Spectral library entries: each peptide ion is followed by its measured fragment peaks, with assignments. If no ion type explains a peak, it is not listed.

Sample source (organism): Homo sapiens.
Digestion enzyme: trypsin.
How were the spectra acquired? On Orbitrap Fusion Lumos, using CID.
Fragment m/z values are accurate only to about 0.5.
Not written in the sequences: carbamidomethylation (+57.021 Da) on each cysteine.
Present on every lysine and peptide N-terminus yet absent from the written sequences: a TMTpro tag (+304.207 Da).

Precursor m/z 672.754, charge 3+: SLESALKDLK
(451.30 0.39) y1,(556.45 0.21) y4(2+),(564.35 0.72) y2,
(565.44 0.19) y2 isotope,(634.36 0.27) b3,(679.35 0.14) y3,
(691.99 0.18) y7(2+),(726.96 1.00) b8(2+),(783.46 0.36) b9(2+),
(792.43 0.20) b5,(812.99 0.17) y9(2+),(1452.90 0.11) b8
Posterior probability: 99%

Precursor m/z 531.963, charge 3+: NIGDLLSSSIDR
(403.28 0.22) y3,(419.28 0.41) b1,(465.79 1.00) b6(2+),
(490.26 0.17) y4,(504.34 0.79) a2,(509.33 0.48) b7(2+),
(577.32 0.25) y5,(578.32 0.09) y5 isotope,(596.28 0.09) b9(2+),
(664.27 0.66) y6,(665.34 0.15) y6 isotope,(704.33 0.13) b4,
(710.46 0.10) b11(2+),(777.42 0.11) y7,(817.42 0.21) b5
Posterior probability: 99%